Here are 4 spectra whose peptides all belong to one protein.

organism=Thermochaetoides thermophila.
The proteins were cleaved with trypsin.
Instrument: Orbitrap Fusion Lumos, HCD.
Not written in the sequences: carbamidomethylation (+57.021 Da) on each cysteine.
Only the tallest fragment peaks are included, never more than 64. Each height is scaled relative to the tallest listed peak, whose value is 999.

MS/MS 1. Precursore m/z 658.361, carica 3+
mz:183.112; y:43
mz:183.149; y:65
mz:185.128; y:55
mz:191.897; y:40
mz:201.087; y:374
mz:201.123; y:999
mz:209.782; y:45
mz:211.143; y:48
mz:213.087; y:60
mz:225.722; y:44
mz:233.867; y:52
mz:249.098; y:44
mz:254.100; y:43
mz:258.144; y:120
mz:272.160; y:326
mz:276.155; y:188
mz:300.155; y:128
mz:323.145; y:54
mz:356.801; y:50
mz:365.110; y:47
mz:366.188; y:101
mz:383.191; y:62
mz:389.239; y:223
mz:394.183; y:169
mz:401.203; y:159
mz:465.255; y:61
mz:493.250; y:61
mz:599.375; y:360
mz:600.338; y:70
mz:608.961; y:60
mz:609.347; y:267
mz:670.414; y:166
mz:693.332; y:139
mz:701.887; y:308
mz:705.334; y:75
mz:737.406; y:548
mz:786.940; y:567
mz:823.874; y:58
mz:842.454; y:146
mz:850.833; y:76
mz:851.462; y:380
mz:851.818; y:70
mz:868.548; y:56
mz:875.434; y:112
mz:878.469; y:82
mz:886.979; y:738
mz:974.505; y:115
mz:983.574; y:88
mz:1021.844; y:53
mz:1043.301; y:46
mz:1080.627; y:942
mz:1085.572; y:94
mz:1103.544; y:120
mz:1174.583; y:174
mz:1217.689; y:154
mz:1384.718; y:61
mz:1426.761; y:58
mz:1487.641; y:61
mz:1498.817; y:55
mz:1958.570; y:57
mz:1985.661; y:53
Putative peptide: SLAEVAGQHPDVVAPILEK
Match probability: 0.99
Could also be: none in contention
Marked peaks: y2 = 276.155, y3 = 389.239, y5 = 599.375, y6 = 670.414, y8 = 868.548, y9 = 983.574, y10 = 1080.627, y11 = 1217.689, y11 2+ = 609.347, y13 2+ = 701.887, y14 2+ = 737.406, y15 2+ = 786.940, y16 2+ = 851.462, y17 2+ = 886.979, b2 = 201.123, b3 = 272.160, b4 = 401.203, y2-H2O = 258.144, y11-H2O 2+ = 600.338, y16-H2O 2+ = 842.454, y17-NH3 2+ = 878.469, b2-H2O = 183.112, b4-H2O = 383.191, b9-H2O = 875.434, internal PI-CO = 183.149, internal LA = 185.128, internal AE = 201.087, internal PI = 211.143, internal PD = 213.087, internal AEV = 300.155, internal GQH = 323.145, internal AGQH = 394.183

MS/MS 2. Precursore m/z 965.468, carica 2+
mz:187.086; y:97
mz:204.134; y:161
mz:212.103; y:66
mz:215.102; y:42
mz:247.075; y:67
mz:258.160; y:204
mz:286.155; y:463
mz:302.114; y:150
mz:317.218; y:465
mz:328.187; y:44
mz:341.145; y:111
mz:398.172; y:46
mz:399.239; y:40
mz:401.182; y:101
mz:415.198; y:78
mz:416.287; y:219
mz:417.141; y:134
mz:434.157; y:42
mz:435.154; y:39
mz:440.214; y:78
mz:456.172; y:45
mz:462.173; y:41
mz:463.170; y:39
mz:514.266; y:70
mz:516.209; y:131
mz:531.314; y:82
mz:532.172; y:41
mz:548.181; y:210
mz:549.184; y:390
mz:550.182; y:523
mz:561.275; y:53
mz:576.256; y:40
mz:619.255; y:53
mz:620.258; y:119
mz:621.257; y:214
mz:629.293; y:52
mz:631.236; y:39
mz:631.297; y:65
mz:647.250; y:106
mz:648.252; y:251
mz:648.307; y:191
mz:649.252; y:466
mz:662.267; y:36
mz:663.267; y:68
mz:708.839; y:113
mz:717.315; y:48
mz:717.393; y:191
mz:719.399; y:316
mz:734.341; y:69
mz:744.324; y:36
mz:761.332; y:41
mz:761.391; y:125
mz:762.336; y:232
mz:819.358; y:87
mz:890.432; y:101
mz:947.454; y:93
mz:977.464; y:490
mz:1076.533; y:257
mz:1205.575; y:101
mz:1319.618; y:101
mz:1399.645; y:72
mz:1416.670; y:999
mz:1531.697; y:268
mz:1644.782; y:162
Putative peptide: VWLDPNEVSEISNANSR
Match probability: 0.99
Could also be: none in contention
Marked peaks: y5 = 561.275, y6 = 648.307, y7 = 761.391, y8 = 890.432, y9 = 977.464, y10 = 1076.533, y11 = 1205.575, y12 = 1319.618, y13 = 1416.670, y13 2+ = 708.839, y14 = 1531.697, y15 = 1644.782, b2 = 286.155, b3 = 399.239, b4 = 514.266, y13-NH3 = 1399.645, a2 = 258.160, internal PNE = 341.145, internal WLD = 415.198, internal LDPN = 440.214, internal DPNE = 456.172

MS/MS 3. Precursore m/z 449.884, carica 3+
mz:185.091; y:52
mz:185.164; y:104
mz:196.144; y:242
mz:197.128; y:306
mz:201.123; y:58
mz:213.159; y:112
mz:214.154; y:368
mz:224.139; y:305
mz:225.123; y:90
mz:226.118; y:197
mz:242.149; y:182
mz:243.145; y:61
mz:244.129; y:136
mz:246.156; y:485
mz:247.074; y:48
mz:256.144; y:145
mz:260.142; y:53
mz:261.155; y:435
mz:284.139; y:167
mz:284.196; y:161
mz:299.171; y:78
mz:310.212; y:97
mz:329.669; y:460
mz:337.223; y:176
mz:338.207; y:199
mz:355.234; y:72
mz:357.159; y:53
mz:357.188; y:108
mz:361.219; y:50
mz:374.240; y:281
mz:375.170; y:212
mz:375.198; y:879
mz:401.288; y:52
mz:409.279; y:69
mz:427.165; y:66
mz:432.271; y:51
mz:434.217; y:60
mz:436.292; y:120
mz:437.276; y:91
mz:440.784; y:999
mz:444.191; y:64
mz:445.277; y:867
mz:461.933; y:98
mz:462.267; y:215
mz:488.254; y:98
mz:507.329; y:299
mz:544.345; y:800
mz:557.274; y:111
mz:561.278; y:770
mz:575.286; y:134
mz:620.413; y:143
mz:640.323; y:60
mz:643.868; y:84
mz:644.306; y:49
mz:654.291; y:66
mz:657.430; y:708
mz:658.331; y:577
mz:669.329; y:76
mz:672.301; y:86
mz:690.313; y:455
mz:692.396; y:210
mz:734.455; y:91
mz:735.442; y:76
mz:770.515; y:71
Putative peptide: KMDLSDPWEAR
Match probability: 0.99
Could also be: none in contention
Marked peaks: y2 = 246.156, y3 = 375.198, y4 = 561.278, y5 = 658.331, y5 2+ = 329.669, b2 = 260.142, b3 = 375.170, b4 = 488.254, b5 = 575.286, b6 = 690.313, y3-H2O = 357.188, y5-H2O = 640.323, b3-H2O = 357.159, b5-H2O = 557.274, b6-H2O = 672.301

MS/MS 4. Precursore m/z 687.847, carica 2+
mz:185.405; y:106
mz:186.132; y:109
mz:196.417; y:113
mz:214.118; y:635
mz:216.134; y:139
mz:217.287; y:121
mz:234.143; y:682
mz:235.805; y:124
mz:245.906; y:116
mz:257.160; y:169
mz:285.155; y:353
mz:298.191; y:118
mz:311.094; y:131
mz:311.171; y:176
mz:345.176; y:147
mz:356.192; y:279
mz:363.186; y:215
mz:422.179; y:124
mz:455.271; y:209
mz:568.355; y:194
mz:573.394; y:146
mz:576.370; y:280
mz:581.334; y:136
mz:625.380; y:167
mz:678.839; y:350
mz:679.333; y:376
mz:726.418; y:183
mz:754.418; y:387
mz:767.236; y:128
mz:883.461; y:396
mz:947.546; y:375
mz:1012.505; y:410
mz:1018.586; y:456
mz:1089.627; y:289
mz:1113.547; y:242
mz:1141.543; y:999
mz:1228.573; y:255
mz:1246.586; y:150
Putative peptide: RNALLGEEEESK
Match probability: 0.99
Could also be: none in contention
Marked peaks: y2 = 234.143, y3 = 363.186, b4 = 455.271, b5 = 568.355, b6 = 625.380, b7 = 754.418, b8 = 883.461, b9 = 1012.505, b10 = 1141.543, b11 = 1228.573, y2-H2O = 216.134, y3-H2O = 345.176, a7 = 726.418, a10 = 1113.547, precursor-H2O 2+ = 678.839, precursor-NH3 2+ = 679.333
Looks chimeric with: AAAAAASNAVSITKK (2+, m/z 687.39): b3 = 214.118, b4 = 285.155, b5 = 356.192, y5 = 576.370, y9 = 947.546, y10 = 1018.586, y11 = 1089.627

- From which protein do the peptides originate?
  Ribosomal protein L19 (CTHT_0047080, G0S9T3, Chaetomium thermophilum).